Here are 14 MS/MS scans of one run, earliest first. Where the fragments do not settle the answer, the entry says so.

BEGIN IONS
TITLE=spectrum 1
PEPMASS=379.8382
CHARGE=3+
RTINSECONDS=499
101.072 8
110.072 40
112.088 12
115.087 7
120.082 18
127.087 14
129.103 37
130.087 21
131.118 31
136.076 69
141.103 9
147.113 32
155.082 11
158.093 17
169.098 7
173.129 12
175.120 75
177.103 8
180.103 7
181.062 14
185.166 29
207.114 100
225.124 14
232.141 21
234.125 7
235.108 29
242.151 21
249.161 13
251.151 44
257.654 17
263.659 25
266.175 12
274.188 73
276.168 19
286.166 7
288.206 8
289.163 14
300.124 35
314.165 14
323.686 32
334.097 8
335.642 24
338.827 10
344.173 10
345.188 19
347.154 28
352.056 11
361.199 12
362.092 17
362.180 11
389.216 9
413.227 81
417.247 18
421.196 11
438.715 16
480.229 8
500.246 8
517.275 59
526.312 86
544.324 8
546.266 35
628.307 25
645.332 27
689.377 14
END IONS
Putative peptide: NM(ox)DDDRLSR
Match confidence: likely, 70%
Ion assignments: 175.12: y(1) +R; 266.18: y(4)^2+ +RLS; 323.69: y(5)^2+ +D; 438.72: y(7)^2+ +DD; 158.09: y(1)-NH3; 257.65: y(4)-NH3^2+; 112.09: imm. R-NH3

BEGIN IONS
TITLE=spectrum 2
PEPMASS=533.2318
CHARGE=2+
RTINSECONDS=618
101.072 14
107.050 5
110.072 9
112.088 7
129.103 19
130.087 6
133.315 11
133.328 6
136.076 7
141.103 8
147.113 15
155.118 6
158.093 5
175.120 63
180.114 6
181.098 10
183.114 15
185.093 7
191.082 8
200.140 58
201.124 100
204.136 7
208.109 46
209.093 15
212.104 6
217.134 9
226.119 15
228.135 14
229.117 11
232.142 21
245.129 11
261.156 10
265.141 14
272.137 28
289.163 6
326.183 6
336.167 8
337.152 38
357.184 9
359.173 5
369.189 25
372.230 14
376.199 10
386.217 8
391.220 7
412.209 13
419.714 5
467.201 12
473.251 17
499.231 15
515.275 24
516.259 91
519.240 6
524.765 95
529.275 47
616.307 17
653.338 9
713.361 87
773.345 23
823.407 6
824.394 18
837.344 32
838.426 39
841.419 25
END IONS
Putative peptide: DLGNM(ox)EENK
Match confidence: probable, 90%
Ion assignments: 147.11: y(1) +K; 261.16: y(2) +N; 519.24: y(4) +EE; 837.34: y(7) +GNM(ox); 229.12: b(2) +DL; 129.10: y(1)-H2O; 130.09: y(1)-NH3; 773.35: y(7)-CH4SO; 467.20: y(8)-NH3^2+; 201.12: a(2)

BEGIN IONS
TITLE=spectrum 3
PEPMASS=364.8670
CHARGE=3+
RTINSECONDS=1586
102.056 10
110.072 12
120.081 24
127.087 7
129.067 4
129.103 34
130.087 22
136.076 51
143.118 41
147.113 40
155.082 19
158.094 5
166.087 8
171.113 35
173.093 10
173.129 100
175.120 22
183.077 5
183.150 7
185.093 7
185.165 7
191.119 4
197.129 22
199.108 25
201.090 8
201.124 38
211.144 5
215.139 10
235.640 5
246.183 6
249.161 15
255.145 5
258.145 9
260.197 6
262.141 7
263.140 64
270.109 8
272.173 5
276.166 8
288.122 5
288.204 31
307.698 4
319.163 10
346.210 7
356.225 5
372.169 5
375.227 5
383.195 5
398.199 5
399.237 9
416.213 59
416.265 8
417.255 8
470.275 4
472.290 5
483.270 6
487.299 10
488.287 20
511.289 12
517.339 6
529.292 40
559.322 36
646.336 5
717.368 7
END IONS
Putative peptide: YIVAYHAAGK
Match confidence: confident, 98%
Ion assignments: 147.11: y(1) +K; 346.21: y(4) +AAG; 483.27: y(5) +H; 646.34: y(6) +Y; 717.37: y(7) +A; 129.10: y(1)-H2O; 130.09: y(1)-NH3; 258.15: y(3)-NH3; 249.16: a(2); 110.07: imm. H; 136.08: imm. Y

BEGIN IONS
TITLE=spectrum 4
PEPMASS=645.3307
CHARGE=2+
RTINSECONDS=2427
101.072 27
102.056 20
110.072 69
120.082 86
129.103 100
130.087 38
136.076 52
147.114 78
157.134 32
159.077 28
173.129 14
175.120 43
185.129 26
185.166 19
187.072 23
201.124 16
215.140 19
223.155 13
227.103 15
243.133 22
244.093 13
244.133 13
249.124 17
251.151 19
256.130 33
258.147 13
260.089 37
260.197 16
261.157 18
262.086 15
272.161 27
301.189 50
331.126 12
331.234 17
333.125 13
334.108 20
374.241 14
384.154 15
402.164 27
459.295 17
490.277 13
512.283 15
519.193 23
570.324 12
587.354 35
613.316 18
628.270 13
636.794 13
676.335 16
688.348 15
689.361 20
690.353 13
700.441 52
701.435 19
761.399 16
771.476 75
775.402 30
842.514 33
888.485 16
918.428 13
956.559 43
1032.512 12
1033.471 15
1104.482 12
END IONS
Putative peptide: DAM(ox)NAAIQQAIK
Match confidence: confident, 99%
Ion assignments: 147.11: y(1) +K; 260.20: y(2) +I; 331.23: y(3) +A; 459.30: y(4) +Q; 587.35: y(5) +Q; 700.44: y(6) +I; 771.48: y(7) +A; 842.51: y(8) +A; 956.56: y(9) +N; 187.07: b(2) +DA; 334.11: b(3) +M(ox); 519.19: b(5) +NA; 129.10: y(1)-H2O; 130.09: y(1)-NH3; 570.32: y(5)-NH3; 384.15: b(4)-CH4SO; 159.08: a(2); 333.13: int(AM(ox)N); 101.07: imm. Q

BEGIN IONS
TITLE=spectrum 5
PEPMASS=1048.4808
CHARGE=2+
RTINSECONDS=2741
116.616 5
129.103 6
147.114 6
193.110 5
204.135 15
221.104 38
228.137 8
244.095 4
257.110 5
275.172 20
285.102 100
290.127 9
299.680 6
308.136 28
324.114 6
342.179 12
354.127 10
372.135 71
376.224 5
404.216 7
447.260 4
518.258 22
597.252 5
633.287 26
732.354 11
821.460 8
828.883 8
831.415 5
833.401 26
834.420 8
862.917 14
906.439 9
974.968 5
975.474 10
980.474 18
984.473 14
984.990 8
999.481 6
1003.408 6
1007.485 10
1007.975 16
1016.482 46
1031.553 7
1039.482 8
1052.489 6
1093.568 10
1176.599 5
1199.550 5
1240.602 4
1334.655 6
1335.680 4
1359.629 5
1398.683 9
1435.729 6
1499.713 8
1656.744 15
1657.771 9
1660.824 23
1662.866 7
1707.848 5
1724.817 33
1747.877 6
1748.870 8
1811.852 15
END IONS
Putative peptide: M(ox)HSPQTSAM(ox)LFTVDNEAGK
Match confidence: confident, 99%
Ion assignments: 147.11: y(1) +K; 204.14: y(2) +G; 275.17: y(3) +A; 404.22: y(4) +E; 518.26: y(5) +N; 633.29: y(6) +D; 732.35: y(7) +V; 833.40: y(8) +T; 980.47: y(9) +F; 1093.57: y(10) +L; 1240.60: y(11) +M(ox); 1398.68: y(13) +SA; 1499.71: y(14) +T; 1724.82: y(16) +PQ; 862.92: y(16)^2+; 1811.85: y(17) +S; 906.44: y(17)^2+; 974.97: y(18)^2+ +H; 285.10: b(2) +M(ox)H; 372.14: b(3) +S; 597.25: b(5) +PQ; 1003.41: b(9); 129.10: y(1)-H2O; 1176.60: y(11)-CH4SO; 1660.82: y(16)-CH4SO; 221.10: b(2)-CH4SO; 308.14: b(3)-CH4SO; 354.13: b(3)-H2O; 1052.49: b(10)-CH4SO; 1199.55: b(11)-CH4SO; 257.11: a(2); 1016.48: parent-CH4SO^2+; 1039.48: parent-H2O^2+; 244.10: int(NE); 975.47: y(18)^2+ 13C

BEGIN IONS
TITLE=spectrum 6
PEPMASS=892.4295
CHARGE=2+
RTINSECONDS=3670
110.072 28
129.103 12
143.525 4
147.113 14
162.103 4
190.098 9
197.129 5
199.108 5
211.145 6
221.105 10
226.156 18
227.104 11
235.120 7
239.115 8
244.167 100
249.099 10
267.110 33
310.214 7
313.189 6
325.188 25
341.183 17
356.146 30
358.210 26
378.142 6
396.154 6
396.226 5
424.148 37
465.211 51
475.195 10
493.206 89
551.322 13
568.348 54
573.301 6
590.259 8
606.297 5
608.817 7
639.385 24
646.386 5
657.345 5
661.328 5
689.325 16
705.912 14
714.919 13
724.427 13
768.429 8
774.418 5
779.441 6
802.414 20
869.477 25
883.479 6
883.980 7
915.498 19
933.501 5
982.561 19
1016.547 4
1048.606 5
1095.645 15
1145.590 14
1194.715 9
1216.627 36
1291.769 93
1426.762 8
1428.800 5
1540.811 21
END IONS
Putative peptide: DTEAGETFSSVQANLSK
Match confidence: possible, 60%
Ion assignments: 147.11: y(1) +K; 933.50: y(9); 129.10: y(1)-H2O; 915.50: y(9)-H2O

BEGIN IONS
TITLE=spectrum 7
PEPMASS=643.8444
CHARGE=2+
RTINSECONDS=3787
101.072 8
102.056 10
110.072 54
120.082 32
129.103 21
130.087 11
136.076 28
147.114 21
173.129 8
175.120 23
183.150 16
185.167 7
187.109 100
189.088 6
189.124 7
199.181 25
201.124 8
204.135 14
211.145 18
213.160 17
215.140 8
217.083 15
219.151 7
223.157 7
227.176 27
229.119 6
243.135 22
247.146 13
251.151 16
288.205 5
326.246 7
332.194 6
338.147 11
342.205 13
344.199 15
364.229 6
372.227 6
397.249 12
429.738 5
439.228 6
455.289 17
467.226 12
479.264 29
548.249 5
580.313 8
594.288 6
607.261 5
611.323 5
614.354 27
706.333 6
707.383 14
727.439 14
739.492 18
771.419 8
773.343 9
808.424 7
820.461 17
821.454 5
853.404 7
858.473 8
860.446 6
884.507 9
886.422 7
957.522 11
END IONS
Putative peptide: SELHLLDFQGK
Match confidence: confident, 99%
Ion assignments: 147.11: y(1) +K; 204.14: y(2) +G; 332.19: y(3) +Q; 479.26: y(4) +F; 594.29: y(5) +D; 707.38: y(6) +L; 820.46: y(7) +L; 957.52: y(8) +H; 217.08: b(2) +SE; 467.23: b(4) +LH; 580.31: b(5) +L; 808.42: b(7) +LD; 129.10: y(1)-H2O; 130.09: y(1)-NH3; 187.11: y(2)-NH3; 189.09: a(2); 342.21: int(LLD); 101.07: imm. Q; 102.06: imm. E; 110.07: imm. H; 120.08: imm. F

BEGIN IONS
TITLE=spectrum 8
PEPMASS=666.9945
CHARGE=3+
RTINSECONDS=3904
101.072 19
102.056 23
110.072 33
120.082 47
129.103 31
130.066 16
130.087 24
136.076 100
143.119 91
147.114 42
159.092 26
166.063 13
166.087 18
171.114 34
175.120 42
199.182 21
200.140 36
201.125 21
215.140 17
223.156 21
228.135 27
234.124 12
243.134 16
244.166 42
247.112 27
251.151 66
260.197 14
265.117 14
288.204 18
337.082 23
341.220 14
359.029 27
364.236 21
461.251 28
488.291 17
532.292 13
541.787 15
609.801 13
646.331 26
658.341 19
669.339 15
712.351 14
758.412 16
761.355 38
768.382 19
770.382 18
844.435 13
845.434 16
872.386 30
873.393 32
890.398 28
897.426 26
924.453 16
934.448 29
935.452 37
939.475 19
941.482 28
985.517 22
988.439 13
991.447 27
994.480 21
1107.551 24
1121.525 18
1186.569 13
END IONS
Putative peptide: VM(ox)VELLGSYTEDNASQAR
Match confidence: probable, 90%
Ion assignments: 175.12: y(1) +R; 461.25: y(4) +SQA; 532.29: y(5) +A; 646.33: y(6) +N; 761.36: y(7) +D; 890.40: y(8) +E; 991.45: y(9) +T; 247.11: b(2) +VM(ox); 758.41: b(7); 872.39: y(8)-H2O; 101.07: imm. Q; 102.06: imm. E; 136.08: imm. Y; 873.39: y(8)-H2O 13C

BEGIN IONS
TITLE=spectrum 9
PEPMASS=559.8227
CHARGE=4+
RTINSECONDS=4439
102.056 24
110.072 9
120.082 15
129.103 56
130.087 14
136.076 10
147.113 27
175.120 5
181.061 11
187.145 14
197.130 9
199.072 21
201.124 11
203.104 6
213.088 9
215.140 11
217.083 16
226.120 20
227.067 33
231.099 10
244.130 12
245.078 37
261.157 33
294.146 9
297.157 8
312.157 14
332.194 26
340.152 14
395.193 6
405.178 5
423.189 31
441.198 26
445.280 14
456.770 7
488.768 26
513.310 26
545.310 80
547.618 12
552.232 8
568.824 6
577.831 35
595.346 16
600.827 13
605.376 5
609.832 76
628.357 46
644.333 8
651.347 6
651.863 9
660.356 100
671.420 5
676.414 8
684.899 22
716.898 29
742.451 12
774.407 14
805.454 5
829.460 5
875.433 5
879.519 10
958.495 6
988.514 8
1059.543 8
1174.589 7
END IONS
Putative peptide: LVHAALAEELGGPVHALAIQAR
Match confidence: probable, 90%
Ion assignments: 175.12: y(1) +R; 671.42: y(6); 742.45: y(7) +A; 879.52: y(8) +H; 595.35: y(12)^2+; 605.38: b(6); 676.41: b(7) +A; 805.45: b(8) +E; 774.41: b(16)-H2O^2+; 102.06: imm. E; 110.07: imm. H

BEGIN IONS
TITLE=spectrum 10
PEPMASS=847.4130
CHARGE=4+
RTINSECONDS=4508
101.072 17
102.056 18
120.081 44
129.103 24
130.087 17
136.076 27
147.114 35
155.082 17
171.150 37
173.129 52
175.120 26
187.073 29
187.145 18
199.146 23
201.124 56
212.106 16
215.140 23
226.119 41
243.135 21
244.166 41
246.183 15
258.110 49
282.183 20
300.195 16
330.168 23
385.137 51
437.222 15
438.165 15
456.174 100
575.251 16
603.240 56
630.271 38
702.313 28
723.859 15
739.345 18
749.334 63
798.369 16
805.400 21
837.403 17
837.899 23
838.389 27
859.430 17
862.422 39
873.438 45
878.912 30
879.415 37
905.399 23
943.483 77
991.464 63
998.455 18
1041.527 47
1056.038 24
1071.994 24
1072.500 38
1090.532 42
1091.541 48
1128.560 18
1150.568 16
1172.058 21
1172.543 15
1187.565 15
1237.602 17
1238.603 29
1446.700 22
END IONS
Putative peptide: FGAYM(ox)QVHIQNDGPVTIELESPAPGTATSDPK
Match confidence: possible, 60%
Ion assignments: 147.11: y(1) +K; 244.17: y(2) +P; 873.44: y(9); 437.22: y(9)^2+; 1041.53: y(11) +PA; 1128.56: y(12) +S; 837.40: b(15)^2+; 129.10: y(1)-H2O; 130.09: y(1)-NH3; 702.31: b(12)-NH3^2+; 878.91: b(16)-H2O^2+; 879.42: b(16)-NH3^2+; 226.12: int(APG); 330.17: int(LES); 101.07: imm. Q; 102.06: imm. E; 120.08: imm. F; 136.08: imm. Y; 837.90: b(15)^2+ 13C

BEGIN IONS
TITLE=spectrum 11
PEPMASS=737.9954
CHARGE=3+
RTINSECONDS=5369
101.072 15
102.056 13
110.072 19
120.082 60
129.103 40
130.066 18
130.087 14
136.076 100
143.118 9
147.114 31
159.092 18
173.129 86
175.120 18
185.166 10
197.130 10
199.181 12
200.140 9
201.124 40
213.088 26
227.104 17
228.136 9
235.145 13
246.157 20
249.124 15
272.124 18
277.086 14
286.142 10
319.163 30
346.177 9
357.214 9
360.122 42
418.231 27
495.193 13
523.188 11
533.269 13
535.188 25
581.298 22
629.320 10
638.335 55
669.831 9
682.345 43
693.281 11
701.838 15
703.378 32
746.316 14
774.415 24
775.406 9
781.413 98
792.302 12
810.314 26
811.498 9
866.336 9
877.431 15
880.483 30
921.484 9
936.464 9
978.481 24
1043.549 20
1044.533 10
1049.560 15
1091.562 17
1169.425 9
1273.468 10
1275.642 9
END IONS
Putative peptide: EFEM(ox)WAPDM(ox)YVVTYVGDK
Match confidence: confident, 99%
Ion assignments: 147.11: y(1) +K; 319.16: y(3) +GD; 418.23: y(4) +V; 581.30: y(5) +Y; 682.35: y(6) +T; 781.41: y(7) +V; 880.48: y(8) +V; 1043.55: y(9) +Y; 701.84: y(12)^2+ +PDM(ox); 810.31: b(6); 1169.43: b(9) +PDM(ox); 129.10: y(1)-H2O; 130.09: y(1)-NH3; 535.19: b(4)-H2O; 746.32: b(6)-CH4SO; 792.30: b(6)-H2O; 102.06: a(1); 249.12: a(2); 173.13: int(VT-CO); 201.12: int(VT); 213.09: int(PD); 272.12: int(VGD); 277.09: int(EM(ox)); 360.12: int(PDM(ox)); 523.19: int(PDM(ox)Y); 120.08: imm. F; 136.08: imm. Y; 159.09: imm. W

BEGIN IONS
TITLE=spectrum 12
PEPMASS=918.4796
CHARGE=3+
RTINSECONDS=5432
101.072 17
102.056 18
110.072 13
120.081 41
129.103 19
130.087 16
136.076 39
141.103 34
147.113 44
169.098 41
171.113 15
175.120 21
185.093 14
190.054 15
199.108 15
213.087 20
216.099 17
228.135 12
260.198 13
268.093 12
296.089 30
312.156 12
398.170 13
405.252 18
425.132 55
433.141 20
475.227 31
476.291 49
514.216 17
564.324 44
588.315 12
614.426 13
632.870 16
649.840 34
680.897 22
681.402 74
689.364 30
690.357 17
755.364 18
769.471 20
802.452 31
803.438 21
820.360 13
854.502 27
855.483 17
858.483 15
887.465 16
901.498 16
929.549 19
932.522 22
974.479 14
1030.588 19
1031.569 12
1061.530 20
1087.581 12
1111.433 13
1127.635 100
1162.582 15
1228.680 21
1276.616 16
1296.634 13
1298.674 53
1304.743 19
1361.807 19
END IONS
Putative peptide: APPPLPPVYSM(ox)ETETPTAEDIQLLK
Match confidence: probable, 90%
Ion assignments: 147.11: y(1) +K; 260.20: y(2) +L; 614.43: y(5) +IQL; 858.48: y(7) +ED; 1030.59: y(9) +TA; 1127.64: y(10) +P; 564.32: y(10)^2+; 1228.68: y(11) +T; 169.10: b(2) +AP; 476.29: b(5) +PPL; 769.47: b(8) +PPV; 932.52: b(9) +Y; 129.10: y(1)-H2O; 130.09: y(1)-NH3; 141.10: a(2); 405.25: int(PPPL); 514.22: int(PTAED); 101.07: imm. Q; 102.06: imm. E; 136.08: imm. Y

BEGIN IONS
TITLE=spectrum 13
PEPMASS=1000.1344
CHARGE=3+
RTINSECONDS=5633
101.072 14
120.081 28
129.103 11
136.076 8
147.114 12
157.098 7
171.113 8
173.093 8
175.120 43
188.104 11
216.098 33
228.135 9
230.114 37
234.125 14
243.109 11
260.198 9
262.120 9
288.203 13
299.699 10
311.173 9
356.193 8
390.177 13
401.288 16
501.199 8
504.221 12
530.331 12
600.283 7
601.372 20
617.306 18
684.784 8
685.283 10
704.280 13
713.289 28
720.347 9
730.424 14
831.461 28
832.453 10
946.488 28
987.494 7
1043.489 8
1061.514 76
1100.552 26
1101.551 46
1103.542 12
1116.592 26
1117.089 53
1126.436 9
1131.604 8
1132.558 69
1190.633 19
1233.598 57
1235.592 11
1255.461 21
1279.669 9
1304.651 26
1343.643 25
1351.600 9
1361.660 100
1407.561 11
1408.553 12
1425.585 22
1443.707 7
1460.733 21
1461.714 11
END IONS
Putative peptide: NTSSETTM(ox)EEELGLVGATADDTEAELIR
Match confidence: confident, 99%
Ion assignments: 175.12: y(1) +R; 288.20: y(2) +I; 401.29: y(3) +L; 530.33: y(4) +E; 601.37: y(5) +A; 831.46: y(7) +TE; 946.49: y(8) +D; 1061.51: y(9) +D; 1132.56: y(10) +A; 1233.60: y(11) +T; 617.31: y(11)^2+; 1304.65: y(12) +A; 1361.66: y(13) +G; 1460.73: y(14) +V; 216.10: b(2) +NT; 1126.44: b(10); 1255.46: b(11) +E; 1425.59: b(13) +LG; 1043.49: y(9)-H2O; 1343.64: y(13)-H2O; 1443.71: y(14)-NH3; 501.20: b(5)-H2O; 704.28: b(7)-NH3; 1407.56: b(13)-H2O; 1408.55: b(13)-NH3; 188.10: a(2); 129.10: int(VG-CO); 157.10: int(VG); 171.11: int(LG); 173.09: int(AT); 228.14: int(VGA); 230.11: int(GAT)
Another precursor seems to contribute: NFQNIFPPSATLHLSNIPPSVSEEDLK, 3+, precursor 998.85. Ions: 147.11: y(1); 260.20: y(2); 262.12: b(2); 390.18: b(3); 504.22: b(4); 720.35: y(6); 1100.55: y(10)

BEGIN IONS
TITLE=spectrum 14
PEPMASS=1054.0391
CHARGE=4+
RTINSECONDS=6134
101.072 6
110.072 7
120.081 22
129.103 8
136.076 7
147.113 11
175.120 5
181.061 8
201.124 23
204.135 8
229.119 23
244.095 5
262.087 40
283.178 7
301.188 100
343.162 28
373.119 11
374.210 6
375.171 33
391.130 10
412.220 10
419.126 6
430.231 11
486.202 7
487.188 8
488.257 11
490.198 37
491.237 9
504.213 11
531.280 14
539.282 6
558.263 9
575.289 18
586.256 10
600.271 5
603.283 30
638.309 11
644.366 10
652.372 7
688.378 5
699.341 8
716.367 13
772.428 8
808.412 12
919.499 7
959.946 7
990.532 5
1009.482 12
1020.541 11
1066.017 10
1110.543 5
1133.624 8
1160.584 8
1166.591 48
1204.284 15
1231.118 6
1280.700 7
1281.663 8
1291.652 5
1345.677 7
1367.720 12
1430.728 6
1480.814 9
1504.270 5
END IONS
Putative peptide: VENM(ox)IIPAQGHFGISAATGGLADDHDVLSFLTFQLTEPGK
Match confidence: confident, 99%
Ion assignments: 147.11: y(1) +K; 204.14: y(2) +G; 301.19: y(3) +P; 430.23: y(4) +E; 531.28: y(5) +T; 644.37: y(6) +L; 772.43: y(7) +Q; 919.50: y(8) +F; 1020.54: y(9) +T; 1133.62: y(10) +L; 1280.70: y(11) +F; 1367.72: y(12) +S; 1480.81: y(13) +L; 1231.12: y(23)^2+; 1345.68: y(26)^2+ +SAA; 1430.73: y(28)^2+ +GI; 1504.27: y(29)^2+ +F; 1166.59: y(34)^3+; 1204.28: y(35)^3+ +I; 229.12: b(2) +VE; 343.16: b(3) +N; 490.20: b(4) +M(ox); 603.28: b(5) +I; 716.37: b(6) +I; 129.10: y(1)-H2O; 283.18: y(3)-H2O; 412.22: y(4)-H2O; 539.28: b(5)-CH4SO; 586.26: b(5)-NH3; 652.37: b(6)-CH4SO; 699.34: b(6)-NH3; 201.12: a(2); 575.29: a(5); 244.10: int(EN); 262.09: int(NM(ox)); 373.12: int(ENM(ox)-H2O); 374.21: int(M(ox)II); 375.17: int(NM(ox)I); 391.13: int(ENM(ox)); 488.26: int(NM(ox)II); 491.24: int(PAQGH); 504.21: int(ENM(ox)I); 638.31: int(PAQGHF); 101.07: imm. Q; 110.07: imm. H; 120.08: imm. F

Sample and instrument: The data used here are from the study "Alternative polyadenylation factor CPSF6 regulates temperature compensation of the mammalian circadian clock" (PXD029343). The sample under study is from Homo sapiens. Sample details: strain: U-2 OS; material: cells. The digestion used trypsin. Fragment spectra were generated by HCD and measured on Q Exactive HF.